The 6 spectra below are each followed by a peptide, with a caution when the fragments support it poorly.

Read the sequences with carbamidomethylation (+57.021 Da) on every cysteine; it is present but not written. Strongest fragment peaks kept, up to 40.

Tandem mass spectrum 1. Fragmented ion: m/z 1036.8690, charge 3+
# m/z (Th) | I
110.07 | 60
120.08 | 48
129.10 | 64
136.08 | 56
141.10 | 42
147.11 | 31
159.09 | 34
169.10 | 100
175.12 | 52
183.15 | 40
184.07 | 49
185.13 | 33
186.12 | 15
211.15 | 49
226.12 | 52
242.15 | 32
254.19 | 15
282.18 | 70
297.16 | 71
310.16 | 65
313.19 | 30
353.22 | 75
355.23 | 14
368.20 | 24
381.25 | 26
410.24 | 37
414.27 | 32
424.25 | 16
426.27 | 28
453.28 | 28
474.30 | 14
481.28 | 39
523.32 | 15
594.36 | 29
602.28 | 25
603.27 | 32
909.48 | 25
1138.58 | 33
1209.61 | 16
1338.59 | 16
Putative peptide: GAPAIAIVAALAASVELHN(deam)GSCTATGTEDVIK - 45%; else GAPAIAIVAALAASVELHNGSCTATGTEDVIK with an M+1 precursor - 15%
A deamidated peptide is hard to tell from a heavier isotope of the unmodified one.
Fragment matches (first sequence): {"147.11": "y1", "474.30": "y4", "226.12": "b3", "297.16": "b4", "410.24": "b5", "481.28": "b6", "594.36": "b7", "129.10": "y1-H2O", "453.28": "a6", "242.15": "internal VAA", "282.18": "internal PAI", "353.22": "internal APAI", "355.23": "internal AIVA", "110.07": "immonium H"}

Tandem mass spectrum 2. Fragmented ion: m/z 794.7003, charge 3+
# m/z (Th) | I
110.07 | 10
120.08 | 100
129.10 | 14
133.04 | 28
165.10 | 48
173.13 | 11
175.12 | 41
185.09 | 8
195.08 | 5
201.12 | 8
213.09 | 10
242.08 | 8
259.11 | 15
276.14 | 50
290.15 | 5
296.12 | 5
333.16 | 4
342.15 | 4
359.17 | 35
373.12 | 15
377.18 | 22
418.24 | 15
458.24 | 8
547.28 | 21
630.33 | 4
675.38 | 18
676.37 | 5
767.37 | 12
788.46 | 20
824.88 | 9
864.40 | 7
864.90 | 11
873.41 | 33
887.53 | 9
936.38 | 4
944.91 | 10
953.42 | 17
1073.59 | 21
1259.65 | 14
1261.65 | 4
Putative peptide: FQTVCPDCNGEGEVIKEKDR with an M+1 precursor - 99%
Fragment matches: {"175.12": "y1", "290.15": "y2", "418.24": "y3", "547.28": "y4", "675.38": "y5", "788.46": "y6", "887.53": "y7", "1073.59": "y9", "1259.65": "y11", "630.33": "y11^2+", "767.37": "y13^2+", "824.88": "y14^2+", "873.41": "y15^2+", "953.42": "y16^2+", "276.14": "b2", "377.18": "b3", "864.40": "y15-H2O^2+", "864.90": "y15-NH3^2+", "944.91": "y16-NH3^2+", "259.11": "b2-NH3", "359.17": "b3-H2O", "458.24": "b4-H2O", "173.13": "internal TV-CO", "185.09": "internal PD-CO", "201.12": "internal TV", "213.09": "internal PD", "373.12": "internal CPD", "120.08": "immonium F", "133.04": "immonium C(cam)"}

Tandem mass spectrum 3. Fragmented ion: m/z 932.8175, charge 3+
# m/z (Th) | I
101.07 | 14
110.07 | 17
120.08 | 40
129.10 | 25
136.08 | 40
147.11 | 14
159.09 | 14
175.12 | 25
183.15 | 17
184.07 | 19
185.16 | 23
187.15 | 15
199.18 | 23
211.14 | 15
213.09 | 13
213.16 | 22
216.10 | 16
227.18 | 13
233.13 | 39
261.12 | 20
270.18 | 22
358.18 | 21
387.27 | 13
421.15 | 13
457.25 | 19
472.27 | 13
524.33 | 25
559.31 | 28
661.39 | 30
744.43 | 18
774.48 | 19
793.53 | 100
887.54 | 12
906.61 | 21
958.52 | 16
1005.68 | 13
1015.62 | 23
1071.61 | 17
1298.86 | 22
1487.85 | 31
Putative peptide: ILPYCGQANYQPDFIQLLHHIVR with an M+1 precursor - 65%; else ILPYCGQAN(deam)YQPDFIQLLHHIVR - 15%
A deamidated peptide is hard to tell from a heavier isotope of the unmodified one.
Fragment matches (first sequence): {"175.12": "y1", "387.27": "y3", "524.33": "y4", "661.39": "y5", "774.48": "y6", "1015.62": "y8", "1487.85": "y12", "744.43": "y12^2+", "227.18": "b2", "199.18": "a2", "421.15": "internal PYC", "101.07": "immonium Q", "110.07": "immonium H", "120.08": "immonium F", "136.08": "immonium Y"}

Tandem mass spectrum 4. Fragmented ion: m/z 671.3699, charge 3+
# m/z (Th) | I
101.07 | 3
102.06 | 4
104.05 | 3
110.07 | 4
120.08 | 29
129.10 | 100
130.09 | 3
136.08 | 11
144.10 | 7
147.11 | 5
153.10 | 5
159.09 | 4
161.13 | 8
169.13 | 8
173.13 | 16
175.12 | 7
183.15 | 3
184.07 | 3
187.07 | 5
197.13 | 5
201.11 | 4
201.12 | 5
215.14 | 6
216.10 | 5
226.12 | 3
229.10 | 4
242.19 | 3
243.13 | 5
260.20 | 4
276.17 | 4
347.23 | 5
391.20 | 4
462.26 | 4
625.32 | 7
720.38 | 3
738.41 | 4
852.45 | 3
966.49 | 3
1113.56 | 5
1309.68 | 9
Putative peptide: unassigned

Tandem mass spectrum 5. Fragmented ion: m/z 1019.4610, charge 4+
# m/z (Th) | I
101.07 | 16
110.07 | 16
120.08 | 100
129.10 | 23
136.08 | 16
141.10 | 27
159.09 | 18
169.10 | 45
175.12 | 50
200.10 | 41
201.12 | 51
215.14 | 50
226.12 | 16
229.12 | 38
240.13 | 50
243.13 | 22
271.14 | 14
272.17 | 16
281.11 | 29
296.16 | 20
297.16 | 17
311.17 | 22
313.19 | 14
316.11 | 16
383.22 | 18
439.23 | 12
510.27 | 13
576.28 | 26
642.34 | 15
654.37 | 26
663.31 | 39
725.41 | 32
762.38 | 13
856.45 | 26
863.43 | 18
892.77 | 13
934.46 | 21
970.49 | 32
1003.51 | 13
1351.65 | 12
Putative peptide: ADEVQS(ph)SIEATTSN(deam)IDDLEASETPESILLATVSGEQSR with an M+1 precursor - 25%; else ADEVQS(ph)SIEATTSNIDDLEASETPESILLATVSGEQSR with an M+2 precursor - 10%; else ADEVQ(deam)S(ph)SIEATTSNIDDLEASETPESILLATVSGEQSR with an M+1 precursor - 5%; else ADEVQSS(ph)IEATTSNIDDLEASETPESILLATVSGEQSR with an M+2 precursor - 5%
Fragment matches (first sequence): {"175.12": "y1", "576.28": "y5", "663.31": "y6", "762.38": "y7", "863.43": "y8", "934.46": "y9", "316.11": "b3", "101.07": "immonium Q"}

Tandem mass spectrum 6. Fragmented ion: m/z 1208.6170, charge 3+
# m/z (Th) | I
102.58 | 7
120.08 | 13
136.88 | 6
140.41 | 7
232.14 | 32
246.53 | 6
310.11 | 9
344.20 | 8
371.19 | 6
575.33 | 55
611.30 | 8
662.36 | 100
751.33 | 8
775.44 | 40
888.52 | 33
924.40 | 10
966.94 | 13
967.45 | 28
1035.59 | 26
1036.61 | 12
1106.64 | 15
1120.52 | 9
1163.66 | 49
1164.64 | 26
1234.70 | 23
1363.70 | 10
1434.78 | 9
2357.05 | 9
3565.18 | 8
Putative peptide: DHGINCNLTLM(ox)FSLTQAIAAAEAGAFLISPFVGR with an M+2 precursor - 85%
Fragment matches: {"232.14": "y2", "575.33": "y5", "662.36": "y6", "775.44": "y7", "888.52": "y8", "1035.59": "y9", "1106.64": "y10", "1163.66": "y11", "1234.70": "y12", "1434.78": "y14", "310.11": "b3", "924.40": "b8", "966.94": "b17^2+", "1120.52": "b10-H2O", "751.33": "b13-H2O^2+", "344.20": "internal PFV", "120.08": "immonium F", "967.45": "b17^2+ isotope"}

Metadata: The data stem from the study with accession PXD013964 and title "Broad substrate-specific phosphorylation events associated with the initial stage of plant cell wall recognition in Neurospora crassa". Organism: Neurospora crassa. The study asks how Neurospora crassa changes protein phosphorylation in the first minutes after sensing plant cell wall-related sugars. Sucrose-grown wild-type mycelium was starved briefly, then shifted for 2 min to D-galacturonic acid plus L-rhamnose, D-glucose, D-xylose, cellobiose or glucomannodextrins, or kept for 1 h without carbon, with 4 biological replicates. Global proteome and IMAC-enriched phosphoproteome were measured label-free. Proteins were subjected to digestion with trypsin. What were the spectra measured on? Q Exactive.